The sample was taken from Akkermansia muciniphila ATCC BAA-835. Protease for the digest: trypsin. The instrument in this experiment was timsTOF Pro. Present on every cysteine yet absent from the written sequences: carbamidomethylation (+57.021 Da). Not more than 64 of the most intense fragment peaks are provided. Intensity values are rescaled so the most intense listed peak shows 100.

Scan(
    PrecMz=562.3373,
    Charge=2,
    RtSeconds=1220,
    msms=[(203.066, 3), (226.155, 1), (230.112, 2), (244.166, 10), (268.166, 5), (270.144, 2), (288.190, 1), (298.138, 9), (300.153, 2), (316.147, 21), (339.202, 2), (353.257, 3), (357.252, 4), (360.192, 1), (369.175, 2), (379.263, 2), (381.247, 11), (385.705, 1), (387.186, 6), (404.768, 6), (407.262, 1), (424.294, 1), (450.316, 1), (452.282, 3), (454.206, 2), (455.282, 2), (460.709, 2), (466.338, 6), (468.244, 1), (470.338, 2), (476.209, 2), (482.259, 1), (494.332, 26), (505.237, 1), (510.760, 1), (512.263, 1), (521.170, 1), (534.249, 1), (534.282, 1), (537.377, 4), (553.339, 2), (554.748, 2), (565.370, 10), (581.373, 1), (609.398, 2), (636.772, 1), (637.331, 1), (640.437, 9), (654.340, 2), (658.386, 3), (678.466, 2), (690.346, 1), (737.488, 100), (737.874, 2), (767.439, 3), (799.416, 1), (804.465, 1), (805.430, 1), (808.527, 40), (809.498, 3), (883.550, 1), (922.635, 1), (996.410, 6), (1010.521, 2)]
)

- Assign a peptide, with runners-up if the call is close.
  DSIAPGILLPK, probability 99%

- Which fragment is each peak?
  203.066 → b2
226.155 → y2-H2O
244.166 → y2
268.166 → internal PGI
298.138 → b3-H2O
316.147 → b3
339.202 → internal IAPG
357.252 → y3
369.175 → b4-H2O
381.247 → internal PGIL
387.186 → b4
404.768 → y8^2
470.338 → y4
494.332 → internal PGILL
553.339 → prec-H2O^2
640.437 → y6
654.340 → b7
737.488 → y7
767.439 → b8
808.527 → y8

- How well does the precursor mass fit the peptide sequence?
  The calculated m/z comes out at 562.3397, for an error of -4.3 ppm.

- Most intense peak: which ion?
  m/z 737.488, ion y7, the last 7 residues (PGILLPK), charge 1+.

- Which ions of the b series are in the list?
  b2, b3, b4, b7 and b8.

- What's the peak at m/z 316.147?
  At m/z 316.147: b3, corresponding to the first 3 residues (DSI), charge 1+.